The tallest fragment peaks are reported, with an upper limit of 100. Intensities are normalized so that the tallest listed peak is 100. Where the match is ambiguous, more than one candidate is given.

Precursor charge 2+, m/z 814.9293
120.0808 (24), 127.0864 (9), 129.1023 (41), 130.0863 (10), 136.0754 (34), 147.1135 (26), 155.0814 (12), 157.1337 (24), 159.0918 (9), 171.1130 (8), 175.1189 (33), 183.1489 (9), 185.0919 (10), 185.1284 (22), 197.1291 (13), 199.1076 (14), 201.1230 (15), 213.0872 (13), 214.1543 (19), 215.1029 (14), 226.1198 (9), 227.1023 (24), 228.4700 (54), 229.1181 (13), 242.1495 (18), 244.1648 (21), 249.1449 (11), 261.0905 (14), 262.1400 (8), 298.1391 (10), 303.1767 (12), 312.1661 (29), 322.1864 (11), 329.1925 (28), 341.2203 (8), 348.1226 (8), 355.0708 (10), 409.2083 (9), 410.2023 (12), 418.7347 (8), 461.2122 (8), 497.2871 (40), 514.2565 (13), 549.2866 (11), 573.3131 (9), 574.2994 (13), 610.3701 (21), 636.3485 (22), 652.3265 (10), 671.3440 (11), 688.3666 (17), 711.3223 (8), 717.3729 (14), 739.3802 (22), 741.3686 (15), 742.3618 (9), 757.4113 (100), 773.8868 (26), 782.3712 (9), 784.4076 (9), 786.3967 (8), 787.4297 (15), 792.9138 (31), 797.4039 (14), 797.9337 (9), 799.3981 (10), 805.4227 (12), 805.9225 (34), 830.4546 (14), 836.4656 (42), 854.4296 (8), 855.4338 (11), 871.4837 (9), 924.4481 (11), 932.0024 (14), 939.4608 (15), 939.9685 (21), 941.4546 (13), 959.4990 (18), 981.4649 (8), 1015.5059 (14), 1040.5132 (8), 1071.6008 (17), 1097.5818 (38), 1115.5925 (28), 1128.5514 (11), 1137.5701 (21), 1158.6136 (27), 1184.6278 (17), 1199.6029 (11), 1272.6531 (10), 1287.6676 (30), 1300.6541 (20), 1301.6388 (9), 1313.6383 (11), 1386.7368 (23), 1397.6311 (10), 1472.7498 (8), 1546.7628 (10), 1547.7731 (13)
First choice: DLERGVEICIATPGR
Posterior probability: 0.90
Alternative assignments: n/a
Modifications: none
Molecular formula: C68H117N21O23S
Precursor mass error: +5.4 ppm
Intensity explained: 27%
Precursor neutral mass: 1627.844 Da
Stretches of unproven order: G5-V6, C9-A11, P13-G14
Peak assignments:
- 757.4113: y14 2+
- 1097.5818: y11-H2O
- 805.9225: parent-H2O 2+
- 175.1189: y1
- 312.1661: y3-NH3
- 329.1925: y3
- 1115.5925: y11
- 636.3485: y12 2+
- 1300.6541: b12
- 959.4990: y9
- 201.1230: a2
- 717.3729: y7
- 830.4546: y8
- 229.1181: b2
- 514.2565: b4
- 1199.6029: b11
- 549.2866: y11-H2O 2+
- 1272.6531: a12
- 799.3981: b7
- 782.3712: b7-NH3

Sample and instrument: The material is from Homo sapiens. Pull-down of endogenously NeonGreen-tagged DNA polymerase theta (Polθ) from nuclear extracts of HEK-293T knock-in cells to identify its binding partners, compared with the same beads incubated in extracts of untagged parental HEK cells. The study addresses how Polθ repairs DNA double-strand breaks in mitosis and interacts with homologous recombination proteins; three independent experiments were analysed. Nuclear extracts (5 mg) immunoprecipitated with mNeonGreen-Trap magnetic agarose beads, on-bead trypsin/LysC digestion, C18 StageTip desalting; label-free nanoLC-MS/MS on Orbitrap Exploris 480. Sample conditions: strain: HEK-293T; material: nuclear extract; extract: mNeonGreen-Trap immunoprecipitation. Digest: trypsin. Fragmentation: HCD; instrument: Orbitrap Exploris 480.